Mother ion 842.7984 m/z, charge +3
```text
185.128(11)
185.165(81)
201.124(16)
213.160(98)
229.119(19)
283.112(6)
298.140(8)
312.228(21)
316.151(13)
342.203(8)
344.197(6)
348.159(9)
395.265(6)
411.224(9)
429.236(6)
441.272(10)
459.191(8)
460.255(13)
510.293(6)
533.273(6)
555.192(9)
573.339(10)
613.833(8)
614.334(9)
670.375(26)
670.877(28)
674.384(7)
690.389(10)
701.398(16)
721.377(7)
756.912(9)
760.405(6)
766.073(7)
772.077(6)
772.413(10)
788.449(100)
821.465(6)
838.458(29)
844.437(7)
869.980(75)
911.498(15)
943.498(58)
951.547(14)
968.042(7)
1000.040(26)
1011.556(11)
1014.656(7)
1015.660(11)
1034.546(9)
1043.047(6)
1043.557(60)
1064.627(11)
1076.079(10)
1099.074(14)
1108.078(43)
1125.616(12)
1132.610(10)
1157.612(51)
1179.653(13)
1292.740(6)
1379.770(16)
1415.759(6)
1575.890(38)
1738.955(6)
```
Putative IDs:
#1 VIVESLM(ox)YPVSLDILHQIFQR(+10)	confident, 99%
Theoretical neutral mass: 2525.3591 Da | Mass error: +5.6 ppm | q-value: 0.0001 | Source protein: Hephaestus, isoform Y (heph, A0A0B4K6W9) | Measured neutral mass: 2525.373 Da | Order not fixed by the main ion series: V1-I2, P9-V10, F19-Q20
Peaks accounted for: 185.128 (y1); 185.165 (a2); 201.124 (int SL); 213.160 (b2); 229.119 (int VE); 298.140 (int VES-H2O); 312.228 (b3); 316.151 (int VES); 342.203 (int IVE); 348.159 (int SLM(ox)); 429.236 (int IVES); 441.272 (b4); 460.255 (y3); 510.293 (b5-H2O); 573.339 (y4); 690.389 (y11²⁺); 701.398 (y5); 772.077 (y19³⁺); 772.413 (y19³⁺ M+1); 788.449 (y13²⁺); 821.465 (prec-CH4SO³⁺); 838.458 (y6); 869.980 (y14²⁺); 911.498 (y15-CH4SO²⁺); 943.498 (y15²⁺); 951.547 (y7); 968.042 (y16-CH4SO²⁺); 1000.040 (y16²⁺); 1011.556 (y17-CH4SO²⁺); 1034.546 (y17-H2O²⁺); 1043.557 (y17²⁺); 1064.627 (y8); 1076.079 (y18-CH4SO²⁺); 1108.078 (y18²⁺); 1125.616 (y19-CH4SO²⁺); 1157.612 (y19²⁺); 1179.653 (y9); 1292.740 (y10); 1379.770 (y11); 1575.890 (y13); 1738.955 (y14)

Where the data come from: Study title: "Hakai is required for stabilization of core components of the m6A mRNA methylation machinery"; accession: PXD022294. The material is from Drosophila melanogaster. The sample: strain: S2R+; material: cells; silac mix: Hakai knockdown (heavy) vs lacZ control knockdown (light), forward. Protease used: trypsin. Note that the data were acquired on Q Exactive Plus with HCD fragmentation.